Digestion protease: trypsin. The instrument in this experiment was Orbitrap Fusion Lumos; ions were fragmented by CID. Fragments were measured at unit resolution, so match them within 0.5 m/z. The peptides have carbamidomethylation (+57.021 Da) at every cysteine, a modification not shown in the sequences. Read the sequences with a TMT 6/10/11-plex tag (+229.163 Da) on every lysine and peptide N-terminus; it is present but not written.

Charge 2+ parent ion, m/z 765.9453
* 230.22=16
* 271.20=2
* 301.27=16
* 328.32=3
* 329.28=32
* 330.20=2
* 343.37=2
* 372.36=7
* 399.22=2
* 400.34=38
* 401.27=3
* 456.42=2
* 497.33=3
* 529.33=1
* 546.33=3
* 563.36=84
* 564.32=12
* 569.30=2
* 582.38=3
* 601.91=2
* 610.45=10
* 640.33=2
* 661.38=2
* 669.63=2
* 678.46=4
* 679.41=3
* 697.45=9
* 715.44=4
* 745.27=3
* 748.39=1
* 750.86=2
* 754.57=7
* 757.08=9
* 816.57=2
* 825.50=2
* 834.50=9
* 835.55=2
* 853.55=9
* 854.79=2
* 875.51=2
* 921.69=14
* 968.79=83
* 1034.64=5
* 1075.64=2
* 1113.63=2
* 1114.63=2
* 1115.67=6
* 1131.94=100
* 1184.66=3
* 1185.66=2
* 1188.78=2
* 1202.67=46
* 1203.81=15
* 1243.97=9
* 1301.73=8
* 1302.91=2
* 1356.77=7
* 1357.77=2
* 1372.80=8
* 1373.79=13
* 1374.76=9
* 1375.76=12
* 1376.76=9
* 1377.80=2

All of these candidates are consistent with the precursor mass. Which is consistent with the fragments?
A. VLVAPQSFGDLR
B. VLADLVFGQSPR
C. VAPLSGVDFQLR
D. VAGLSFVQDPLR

It is C, VAPLSGVDFQLR.

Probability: 0.99
Fragment matches:
563.36 y4
968.79 b8
1202.67 y11
400.34 b2
329.28 b1
301.27 a1
1203.81 y11 isotope
921.69 y8
564.32 y4 isotope
610.45 b4
757.08 p-H2O 2+
697.45 b5
834.50 y7
853.55 b7
754.57 b6
1356.77 b11
372.36 a2
1115.67 b9
1034.64 y9
678.46 y5
582.38 a4
401.27 b2 isotope
546.33 y4-NH3
497.33 b3
1184.66 y11-H2O
825.50 a7
601.91 y11 2+
661.38 y5-NH3
1114.63 y10-NH3
1357.77 b11 isotope
1113.63 y10-H2O